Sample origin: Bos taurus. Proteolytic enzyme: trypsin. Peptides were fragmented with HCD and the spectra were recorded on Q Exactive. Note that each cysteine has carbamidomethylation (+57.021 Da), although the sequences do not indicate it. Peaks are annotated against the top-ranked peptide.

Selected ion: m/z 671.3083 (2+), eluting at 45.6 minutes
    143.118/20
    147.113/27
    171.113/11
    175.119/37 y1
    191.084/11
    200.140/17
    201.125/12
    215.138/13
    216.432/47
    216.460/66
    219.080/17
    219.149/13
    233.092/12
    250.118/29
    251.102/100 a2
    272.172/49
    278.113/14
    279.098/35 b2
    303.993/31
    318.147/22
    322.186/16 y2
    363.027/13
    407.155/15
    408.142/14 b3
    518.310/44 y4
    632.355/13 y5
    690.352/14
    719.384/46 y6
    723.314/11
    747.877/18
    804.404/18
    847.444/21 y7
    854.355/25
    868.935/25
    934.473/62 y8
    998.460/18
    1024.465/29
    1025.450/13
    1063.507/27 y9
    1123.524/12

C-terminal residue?
Arginine, written R.

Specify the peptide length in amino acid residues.
It has 11 residues.

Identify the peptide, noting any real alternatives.
  DYESQSNPVFR (prob. 0.99)
Likely interfering peptide: SMVAVMDSDTTGK/2 at m/z 671.31, with 147.11 = y1, 219.08 = b2, 318.15 = b3, 723.31 = y7, 854.36 = y8, 1024.47 = y10, 1123.52 = y11